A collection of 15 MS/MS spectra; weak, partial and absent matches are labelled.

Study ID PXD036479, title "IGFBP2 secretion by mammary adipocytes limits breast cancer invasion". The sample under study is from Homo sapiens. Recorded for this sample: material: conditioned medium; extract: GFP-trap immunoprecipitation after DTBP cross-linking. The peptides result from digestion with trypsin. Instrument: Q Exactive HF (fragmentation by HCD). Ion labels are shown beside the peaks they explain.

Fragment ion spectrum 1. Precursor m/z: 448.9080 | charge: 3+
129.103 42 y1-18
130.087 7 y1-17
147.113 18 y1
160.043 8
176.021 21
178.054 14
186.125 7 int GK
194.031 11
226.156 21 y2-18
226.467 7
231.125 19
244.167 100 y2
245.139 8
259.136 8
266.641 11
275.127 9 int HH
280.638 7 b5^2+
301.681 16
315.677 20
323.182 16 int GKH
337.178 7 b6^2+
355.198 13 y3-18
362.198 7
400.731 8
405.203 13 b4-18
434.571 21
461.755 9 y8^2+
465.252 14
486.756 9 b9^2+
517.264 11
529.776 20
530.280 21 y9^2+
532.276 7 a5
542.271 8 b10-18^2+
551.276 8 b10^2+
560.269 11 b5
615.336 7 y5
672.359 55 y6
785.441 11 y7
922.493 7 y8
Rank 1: [Carbamyl]-GGKHHLGLEEPK (prob. 0.80) or GGK[Carbamyl]HHLGLEEPK (prob. 0.05)
The site of the modification is ambiguous.
Protein's organism: Homo sapiens | Precursor neutral mass: 1343.702 Da

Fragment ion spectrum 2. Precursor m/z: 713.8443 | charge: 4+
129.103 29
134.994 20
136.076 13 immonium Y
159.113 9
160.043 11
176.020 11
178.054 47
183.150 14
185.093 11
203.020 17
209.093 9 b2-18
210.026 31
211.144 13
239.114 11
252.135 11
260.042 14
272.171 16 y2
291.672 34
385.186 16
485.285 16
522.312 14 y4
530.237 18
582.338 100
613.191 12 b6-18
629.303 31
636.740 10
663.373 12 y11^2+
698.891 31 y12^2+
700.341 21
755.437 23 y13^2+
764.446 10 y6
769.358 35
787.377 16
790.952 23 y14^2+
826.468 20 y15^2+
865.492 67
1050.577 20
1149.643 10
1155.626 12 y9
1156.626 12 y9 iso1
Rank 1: EPACDDPDTEQAALAAVDYINKHLPR (prob. 0.90)
PTMs: none | Monoisotopic mass: 2851.3447 Da | Matched intensity: 24% | Protein's organism: Bos taurus | Precursor neutral mass: 2851.348 Da

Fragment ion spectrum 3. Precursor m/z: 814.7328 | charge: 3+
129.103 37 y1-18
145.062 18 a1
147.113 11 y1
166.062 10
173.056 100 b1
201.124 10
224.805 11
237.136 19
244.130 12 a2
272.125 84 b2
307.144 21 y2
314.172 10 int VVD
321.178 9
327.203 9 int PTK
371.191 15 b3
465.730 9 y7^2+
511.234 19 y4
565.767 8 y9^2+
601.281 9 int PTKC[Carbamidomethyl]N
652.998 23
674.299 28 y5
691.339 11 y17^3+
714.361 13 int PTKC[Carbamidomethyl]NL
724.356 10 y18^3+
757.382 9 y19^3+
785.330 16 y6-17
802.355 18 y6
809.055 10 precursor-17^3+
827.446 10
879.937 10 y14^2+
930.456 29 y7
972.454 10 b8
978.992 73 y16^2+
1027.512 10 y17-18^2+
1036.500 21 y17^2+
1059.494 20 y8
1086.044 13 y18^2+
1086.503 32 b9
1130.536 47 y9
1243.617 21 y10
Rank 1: [Carbamyl]-EVVDPTKC[Carbamidomethyl]NLLAEKQYGFC[Carbamidomethyl]K (prob. 0.90)
PTMs: carbamylation on the N-terminus, carbamidomethylation on C8 and carbamidomethylation on C19 | Monoisotopic mass: 2441.1719 Da | Matched intensity: 89% | Protein's organism: Bos taurus | Precursor neutral mass: 2441.177 Da

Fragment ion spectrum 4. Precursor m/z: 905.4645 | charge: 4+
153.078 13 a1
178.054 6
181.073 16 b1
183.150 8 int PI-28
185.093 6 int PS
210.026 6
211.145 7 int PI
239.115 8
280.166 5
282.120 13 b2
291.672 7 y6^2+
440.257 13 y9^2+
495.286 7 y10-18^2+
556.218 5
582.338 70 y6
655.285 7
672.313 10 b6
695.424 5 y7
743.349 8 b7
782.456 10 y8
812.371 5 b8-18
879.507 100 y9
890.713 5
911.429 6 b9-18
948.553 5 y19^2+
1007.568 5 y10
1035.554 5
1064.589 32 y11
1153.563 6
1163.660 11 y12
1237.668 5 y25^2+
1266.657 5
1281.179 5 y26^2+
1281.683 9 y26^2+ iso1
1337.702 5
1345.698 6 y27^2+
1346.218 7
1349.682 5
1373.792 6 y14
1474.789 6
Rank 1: [Carbamyl]-HTFSGVASVESSSGEAFHVGKTPIVGQPSIPGGPVR (prob. 0.40)
Precursor neutral mass: 3617.829 Da

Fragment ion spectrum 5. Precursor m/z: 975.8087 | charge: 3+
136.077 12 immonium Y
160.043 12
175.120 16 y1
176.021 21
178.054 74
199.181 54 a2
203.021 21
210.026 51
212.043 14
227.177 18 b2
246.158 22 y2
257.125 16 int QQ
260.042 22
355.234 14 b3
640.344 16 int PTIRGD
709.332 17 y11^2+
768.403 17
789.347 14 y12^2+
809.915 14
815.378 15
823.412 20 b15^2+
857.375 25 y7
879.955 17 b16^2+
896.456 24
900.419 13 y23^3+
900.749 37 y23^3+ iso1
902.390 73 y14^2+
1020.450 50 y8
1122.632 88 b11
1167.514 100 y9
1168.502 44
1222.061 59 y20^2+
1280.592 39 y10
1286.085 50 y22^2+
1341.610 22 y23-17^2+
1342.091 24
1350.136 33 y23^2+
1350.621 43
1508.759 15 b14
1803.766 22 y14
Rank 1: LIQGAPTIRGDPEC[Carbamidomethyl]HLFYN[Ammonia-loss]EQQEAR (prob. 0.30) or LIQGAPTIRGDPEC[Carbamidomethyl]HLFYNEQ[Ammonia-loss]QEAR (prob. 0.20) or LIQGAPTIRGDPEC[Carbamidomethyl]HLFYNEQQ[Ammonia-loss]EAR (prob. 0.20)
The site of the modification is ambiguous.
Precursor neutral mass: 2924.404 Da

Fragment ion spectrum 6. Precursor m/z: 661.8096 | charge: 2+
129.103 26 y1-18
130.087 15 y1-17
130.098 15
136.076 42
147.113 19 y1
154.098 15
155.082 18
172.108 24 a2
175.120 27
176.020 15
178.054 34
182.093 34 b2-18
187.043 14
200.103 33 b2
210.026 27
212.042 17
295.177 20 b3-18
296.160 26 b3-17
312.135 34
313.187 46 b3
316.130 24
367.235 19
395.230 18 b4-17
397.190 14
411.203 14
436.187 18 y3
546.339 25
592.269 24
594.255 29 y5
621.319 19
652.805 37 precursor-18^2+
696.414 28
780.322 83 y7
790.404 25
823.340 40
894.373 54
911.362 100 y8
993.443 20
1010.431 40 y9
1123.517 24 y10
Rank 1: QALVMGEGTC[Carbamidomethyl]EK (prob. 0.99)
PTMs: carbamidomethylation on C10 | Monoisotopic mass: 1321.6006 Da | Matched intensity: 51% | Protein's organism: Homo sapiens | Precursor neutral mass: 1321.605 Da | Specificity: one end was not made by the enzyme

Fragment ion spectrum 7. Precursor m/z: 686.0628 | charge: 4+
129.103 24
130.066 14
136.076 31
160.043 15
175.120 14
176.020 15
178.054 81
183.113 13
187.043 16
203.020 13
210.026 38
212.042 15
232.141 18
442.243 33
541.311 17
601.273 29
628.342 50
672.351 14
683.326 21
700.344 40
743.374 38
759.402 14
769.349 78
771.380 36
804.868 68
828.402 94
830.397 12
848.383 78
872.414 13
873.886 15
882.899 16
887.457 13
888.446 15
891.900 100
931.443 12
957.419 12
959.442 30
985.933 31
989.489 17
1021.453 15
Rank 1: unassigned
Precursor neutral mass: 2740.222 Da

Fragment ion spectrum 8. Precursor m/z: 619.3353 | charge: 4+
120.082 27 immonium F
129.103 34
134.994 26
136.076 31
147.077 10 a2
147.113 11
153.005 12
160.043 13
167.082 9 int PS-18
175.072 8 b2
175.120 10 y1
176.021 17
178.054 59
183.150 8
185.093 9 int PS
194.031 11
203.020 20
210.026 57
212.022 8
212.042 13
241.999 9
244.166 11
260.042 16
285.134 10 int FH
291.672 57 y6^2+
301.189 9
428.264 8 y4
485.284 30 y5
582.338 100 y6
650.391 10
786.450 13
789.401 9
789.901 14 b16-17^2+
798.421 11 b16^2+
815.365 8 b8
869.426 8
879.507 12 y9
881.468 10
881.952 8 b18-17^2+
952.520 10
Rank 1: SSGEAFHVGKTPIVGQPSIPGGPVR (prob. 0.90)
PTMs: none | Monoisotopic mass: 2473.3078 Da | Matched intensity: 44% | Protein's organism: Bos taurus | Precursor neutral mass: 2473.312 Da | Specificity: one end was not made by the enzyme

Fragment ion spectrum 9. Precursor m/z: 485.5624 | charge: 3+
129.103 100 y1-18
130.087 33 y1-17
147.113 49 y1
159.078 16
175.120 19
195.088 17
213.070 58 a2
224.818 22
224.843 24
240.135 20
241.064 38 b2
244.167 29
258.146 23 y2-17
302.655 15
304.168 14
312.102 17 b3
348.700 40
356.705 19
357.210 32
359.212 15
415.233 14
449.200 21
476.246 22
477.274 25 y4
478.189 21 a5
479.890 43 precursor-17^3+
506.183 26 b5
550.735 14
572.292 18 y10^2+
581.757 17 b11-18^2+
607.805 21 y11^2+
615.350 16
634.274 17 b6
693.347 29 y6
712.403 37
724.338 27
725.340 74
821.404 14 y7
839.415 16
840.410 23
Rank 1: C[Pyro-carbamidomethyl]PAGHKQSETTQK (prob. 0.75)
Precursor neutral mass: 1453.665 Da

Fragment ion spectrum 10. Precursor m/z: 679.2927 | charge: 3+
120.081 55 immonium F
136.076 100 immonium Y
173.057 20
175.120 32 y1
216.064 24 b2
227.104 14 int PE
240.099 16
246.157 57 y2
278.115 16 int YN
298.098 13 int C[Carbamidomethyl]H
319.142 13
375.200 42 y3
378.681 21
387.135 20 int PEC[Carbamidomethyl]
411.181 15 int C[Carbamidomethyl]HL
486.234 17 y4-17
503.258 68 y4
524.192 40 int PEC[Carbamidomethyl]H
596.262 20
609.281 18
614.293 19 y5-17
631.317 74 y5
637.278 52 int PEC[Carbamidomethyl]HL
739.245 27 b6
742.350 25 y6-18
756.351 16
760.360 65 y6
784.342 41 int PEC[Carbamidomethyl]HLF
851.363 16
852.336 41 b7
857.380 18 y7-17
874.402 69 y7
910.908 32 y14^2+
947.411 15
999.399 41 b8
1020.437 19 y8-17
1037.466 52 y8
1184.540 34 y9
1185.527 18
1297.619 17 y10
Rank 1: [Carbamyl]-GDPEC[Carbamidomethyl]HLFYNEQQEAR (prob. 0.85)
PTMs: carbamylation on the N-terminus and carbamidomethylation on C5 | Monoisotopic mass: 2034.8490 Da | Matched intensity: 87% | Protein's organism: Homo sapiens | Precursor neutral mass: 2034.856 Da

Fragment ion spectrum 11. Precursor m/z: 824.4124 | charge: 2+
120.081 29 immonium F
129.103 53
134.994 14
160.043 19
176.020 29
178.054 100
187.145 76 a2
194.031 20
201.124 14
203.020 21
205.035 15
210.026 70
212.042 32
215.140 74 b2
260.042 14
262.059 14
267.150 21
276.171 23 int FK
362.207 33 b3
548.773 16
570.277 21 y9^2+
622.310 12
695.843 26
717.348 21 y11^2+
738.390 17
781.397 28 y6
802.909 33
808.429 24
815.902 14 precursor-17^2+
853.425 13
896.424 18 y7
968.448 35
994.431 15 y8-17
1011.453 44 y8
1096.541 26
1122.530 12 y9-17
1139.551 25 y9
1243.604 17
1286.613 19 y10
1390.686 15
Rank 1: TIFFKDDGNYK[Carbamyl]TR (prob. 0.75)
Precursor neutral mass: 1646.810 Da

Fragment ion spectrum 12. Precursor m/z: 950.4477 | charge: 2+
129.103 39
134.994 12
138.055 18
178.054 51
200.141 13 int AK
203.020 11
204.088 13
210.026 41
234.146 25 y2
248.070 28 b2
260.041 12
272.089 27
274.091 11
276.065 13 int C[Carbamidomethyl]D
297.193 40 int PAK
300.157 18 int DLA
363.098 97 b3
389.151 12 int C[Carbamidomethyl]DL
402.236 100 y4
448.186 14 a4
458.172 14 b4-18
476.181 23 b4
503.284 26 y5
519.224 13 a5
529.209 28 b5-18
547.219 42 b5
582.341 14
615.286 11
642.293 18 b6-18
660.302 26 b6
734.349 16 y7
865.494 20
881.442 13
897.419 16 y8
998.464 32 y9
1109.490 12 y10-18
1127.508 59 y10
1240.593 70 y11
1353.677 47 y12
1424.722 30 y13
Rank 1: SC[Carbamidomethyl]DLALLETYC[Carbamidomethyl]ATPAKS (prob. 0.99)
PTMs: carbamidomethylation on C2 and carbamidomethylation on C11 | Monoisotopic mass: 1898.8754 Da | Matched intensity: 74% | Protein's organism: Homo sapiens | Precursor neutral mass: 1898.881 Da | Specificity: one end was not made by the enzyme

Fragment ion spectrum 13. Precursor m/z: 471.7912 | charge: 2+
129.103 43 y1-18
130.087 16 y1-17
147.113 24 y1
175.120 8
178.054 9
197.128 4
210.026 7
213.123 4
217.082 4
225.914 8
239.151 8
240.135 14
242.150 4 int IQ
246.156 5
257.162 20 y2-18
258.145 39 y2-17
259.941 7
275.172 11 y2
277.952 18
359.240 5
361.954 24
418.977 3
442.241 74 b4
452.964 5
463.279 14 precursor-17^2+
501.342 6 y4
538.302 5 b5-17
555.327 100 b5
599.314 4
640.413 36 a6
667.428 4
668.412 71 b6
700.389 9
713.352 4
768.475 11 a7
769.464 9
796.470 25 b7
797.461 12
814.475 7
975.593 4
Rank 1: RAVDLIQK (prob. 0.70)
Precursor neutral mass: 941.568 Da

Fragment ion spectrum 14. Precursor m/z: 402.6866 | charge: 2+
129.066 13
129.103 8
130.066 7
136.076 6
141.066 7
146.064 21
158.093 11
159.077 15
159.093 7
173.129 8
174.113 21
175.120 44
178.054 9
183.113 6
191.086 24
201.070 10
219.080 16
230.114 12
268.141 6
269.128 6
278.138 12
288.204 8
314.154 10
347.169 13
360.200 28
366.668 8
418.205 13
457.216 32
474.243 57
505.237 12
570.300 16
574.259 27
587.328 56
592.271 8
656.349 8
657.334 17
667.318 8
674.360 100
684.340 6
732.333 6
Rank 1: no peptide assigned
Precursor neutral mass: 803.359 Da

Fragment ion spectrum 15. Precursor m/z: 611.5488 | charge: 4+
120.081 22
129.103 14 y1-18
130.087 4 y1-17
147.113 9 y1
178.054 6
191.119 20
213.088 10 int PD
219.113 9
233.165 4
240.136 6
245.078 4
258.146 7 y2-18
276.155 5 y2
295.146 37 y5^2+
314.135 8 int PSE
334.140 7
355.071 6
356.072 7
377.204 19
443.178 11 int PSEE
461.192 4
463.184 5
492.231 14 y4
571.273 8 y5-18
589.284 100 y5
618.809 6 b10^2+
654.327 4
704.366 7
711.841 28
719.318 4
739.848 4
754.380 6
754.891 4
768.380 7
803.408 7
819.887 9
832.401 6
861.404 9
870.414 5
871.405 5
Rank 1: HHHGRSRPDRSSQ[Deamidated]GGSLPSEEK with an M+1 precursor (prob. 0.40) or HHHGRSRPDRSSQGGSLPSEEK with an M+2 precursor (prob. 0.20)
Deamidation and a 13C precursor both add about 1 Da.
Precursor neutral mass: 2442.166 Da (M+1 peak)